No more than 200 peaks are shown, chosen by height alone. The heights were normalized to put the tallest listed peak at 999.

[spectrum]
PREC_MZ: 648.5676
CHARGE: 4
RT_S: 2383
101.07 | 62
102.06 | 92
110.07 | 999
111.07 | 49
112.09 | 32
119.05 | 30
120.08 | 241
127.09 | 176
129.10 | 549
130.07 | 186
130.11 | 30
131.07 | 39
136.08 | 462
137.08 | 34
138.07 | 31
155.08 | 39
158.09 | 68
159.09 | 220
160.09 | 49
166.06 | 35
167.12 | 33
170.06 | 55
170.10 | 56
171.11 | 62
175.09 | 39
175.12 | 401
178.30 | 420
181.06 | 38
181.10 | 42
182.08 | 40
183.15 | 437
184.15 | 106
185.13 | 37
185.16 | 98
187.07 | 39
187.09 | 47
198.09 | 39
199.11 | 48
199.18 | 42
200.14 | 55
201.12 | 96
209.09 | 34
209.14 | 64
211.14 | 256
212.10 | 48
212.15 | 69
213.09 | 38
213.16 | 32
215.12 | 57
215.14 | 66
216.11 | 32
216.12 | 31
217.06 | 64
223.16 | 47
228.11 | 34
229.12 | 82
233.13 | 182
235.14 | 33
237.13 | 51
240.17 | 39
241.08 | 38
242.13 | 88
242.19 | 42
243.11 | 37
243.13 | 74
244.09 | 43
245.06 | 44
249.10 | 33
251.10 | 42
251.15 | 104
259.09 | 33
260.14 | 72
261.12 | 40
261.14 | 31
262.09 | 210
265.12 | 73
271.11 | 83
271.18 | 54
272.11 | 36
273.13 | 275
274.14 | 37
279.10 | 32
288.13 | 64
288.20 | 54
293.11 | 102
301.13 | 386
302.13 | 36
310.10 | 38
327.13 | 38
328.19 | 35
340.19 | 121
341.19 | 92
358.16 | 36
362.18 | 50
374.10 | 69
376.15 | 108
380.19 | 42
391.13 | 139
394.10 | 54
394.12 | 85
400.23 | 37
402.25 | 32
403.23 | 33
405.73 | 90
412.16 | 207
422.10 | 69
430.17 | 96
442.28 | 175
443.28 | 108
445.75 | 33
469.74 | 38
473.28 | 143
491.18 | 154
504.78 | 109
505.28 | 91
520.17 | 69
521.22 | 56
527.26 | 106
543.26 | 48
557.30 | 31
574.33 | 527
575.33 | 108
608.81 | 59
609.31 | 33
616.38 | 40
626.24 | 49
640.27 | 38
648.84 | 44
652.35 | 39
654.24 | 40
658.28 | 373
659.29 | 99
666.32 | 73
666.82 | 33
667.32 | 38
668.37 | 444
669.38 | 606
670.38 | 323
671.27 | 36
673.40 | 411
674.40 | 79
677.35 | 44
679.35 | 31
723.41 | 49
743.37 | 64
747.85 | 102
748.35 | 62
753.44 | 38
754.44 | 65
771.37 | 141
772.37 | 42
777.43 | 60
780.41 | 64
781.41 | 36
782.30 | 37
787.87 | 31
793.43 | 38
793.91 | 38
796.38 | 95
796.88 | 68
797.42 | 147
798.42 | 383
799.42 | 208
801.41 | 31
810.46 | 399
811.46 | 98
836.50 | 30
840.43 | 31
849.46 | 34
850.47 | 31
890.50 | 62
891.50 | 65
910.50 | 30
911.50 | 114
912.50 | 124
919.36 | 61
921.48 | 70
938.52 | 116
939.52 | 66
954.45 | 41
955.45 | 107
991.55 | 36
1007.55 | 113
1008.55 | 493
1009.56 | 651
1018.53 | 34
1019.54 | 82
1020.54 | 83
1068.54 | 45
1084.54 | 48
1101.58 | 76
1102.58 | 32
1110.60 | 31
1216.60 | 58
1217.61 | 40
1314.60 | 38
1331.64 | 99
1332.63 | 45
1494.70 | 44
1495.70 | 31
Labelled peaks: 110.07: immonium H; 574.33: y5; 136.08: immonium Y; 673.40: y6; 175.12: y1; 810.46: y7; 301.13: b2; 658.28: b5; 273.13: a2; 412.16: b3-H2O; 491.18: PYDD internal; 473.28: y4; 771.37: b6; 938.52: y8; 376.15: PYD internal; 575.33: y5 M+1; 747.85: y12++; 1331.64: y11; 659.29: b5 M+1; 811.46: y7 M+1; 430.17: b3; 796.38: y13++; 102.06: immonium E; 405.73: y7++; 394.12: YDD internal; 674.40: y6 M+1; 1101.58: y9; 666.32: y11++; 921.48: y8-NH3; 796.88: y13++ M+1; 158.09: y1-NH3; 939.52: y8 M+1; 743.37: a6; 101.07: immonium Q; 748.35: y12++ M+1; 608.81: y10++; 1216.60: y10; 521.22: YELD internal; 271.18: y2-NH3; 288.20: y2; 111.07: immonium H M+1; 543.26: b4; 1332.63: y11 M+1; 1494.70: y12; 772.37: b6 M+1; 1217.61: y10 M+1; 654.24: PYDDY internal; 793.43: y7-NH3; 1314.60: y11-NH3; 640.27: b5-H2O; 274.14: a2 M+1; 782.30: PYDDYQ internal; 358.16: ELD internal; 302.13: b2 M+1; 328.19: y6-H2O++; 137.08: immonium Y M+1; 666.82: y11++ M+1; 609.31: y10++ M+1; 1102.58: y9 M+1; 112.09: immonium R-NH3; 1495.70: y12 M+1; 787.87: y13-NH3++; 557.30: y5-NH3
Best match: HYELDLKTPYDDYQHVTGQLR
Reliability: very high
Modifications: none; Theoretical neutral mass: 2590.2452 Da; Measured neutral mass: 2590.241 Da; Residues the ladder does not order: H1-Y2, K7-T8, G18-Q19
Probable co-eluting peptide: WTPIEPEGPLR, charge 2, m/z 647.84; its peaks: 288.13: b2; 442.28: y4; 668.37: y6; 797.42: y7; 910.50: y8; 1007.55: y9

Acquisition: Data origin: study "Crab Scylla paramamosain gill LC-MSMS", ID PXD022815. Sample organism: Scylla paramamosain. The peptides come from proteins digested with trypsin. Spectra were recorded on Orbitrap Fusion Lumos using HCD fragmentation.